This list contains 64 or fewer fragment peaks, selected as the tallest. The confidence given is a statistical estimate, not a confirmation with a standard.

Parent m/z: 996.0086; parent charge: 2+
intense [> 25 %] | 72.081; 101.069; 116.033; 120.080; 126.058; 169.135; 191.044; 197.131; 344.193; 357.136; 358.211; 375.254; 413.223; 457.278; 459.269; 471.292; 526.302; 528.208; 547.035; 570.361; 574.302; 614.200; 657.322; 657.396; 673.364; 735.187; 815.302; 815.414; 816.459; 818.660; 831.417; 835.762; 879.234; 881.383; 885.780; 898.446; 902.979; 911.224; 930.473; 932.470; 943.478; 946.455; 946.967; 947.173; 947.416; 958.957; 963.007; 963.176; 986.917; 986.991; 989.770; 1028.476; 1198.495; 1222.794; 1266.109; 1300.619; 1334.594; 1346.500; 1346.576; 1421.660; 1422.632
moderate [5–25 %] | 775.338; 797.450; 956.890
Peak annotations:
m/z 72.08: Imm-V
m/z 101.07: Imm-Q
m/z 120.08: Imm-F
m/z 169.14: a(2)+
m/z 197.13: b(2)+
m/z 344.19: b(3)+
m/z 358.21: internal-PFL
m/z 457.28: b(4)+
m/z 459.27: y(4)+
m/z 471.29: internal-PFLL
m/z 570.36: b(5)+
m/z 574.30: y(5)+
m/z 657.40: b(6)+
m/z 673.36: y(6)+
m/z 797.45: b(8)-H2O+
m/z 815.41: y(16)-H2O++
m/z 831.42: y(8)+
m/z 930.47: b(9)+
m/z 932.47: y(9)+
m/z 946.46: y(18)++
m/z 986.99: precursor-H2O++
m/z 1300.62: b(13)-H2O+
m/z 1334.59: y(13)+
m/z 1421.66: y(14)+
Call: VPFLLSGTDETGTVDGQVR - secure
PTMs: none
Mass error: +1.0 ppm
Explained intensity: 47%
Bonds covered: 12 of 18
From protein: Sulfatase-like protein (aslA, I3R4Y0)
Protein positions: 299-317
Taxon: Haloferax mediterranei
Measured neutral mass: 1990.003 Da

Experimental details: The sample analysed here came from Haloferax mediterranei ATCC 33500. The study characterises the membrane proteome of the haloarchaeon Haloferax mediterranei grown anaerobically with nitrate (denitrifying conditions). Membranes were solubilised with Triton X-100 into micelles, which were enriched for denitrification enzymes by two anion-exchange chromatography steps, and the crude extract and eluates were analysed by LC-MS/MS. The sample: strain: R-4 (ATCC 33500); material: membrane fraction (detergent micelles); genotype: wild type; treatment: anaerobic with 50 mM nitrate (denitrifying); time: 6 days anaerobic incubation; medium: 20% salt water with 0.5% yeast extract; extract: Triton X-100 solubilised membrane proteins; method: reversed-phase peptide LC, positive ESI QTOF, Auto MS/MS. Protein cleavage by trypsin. These are CID spectra.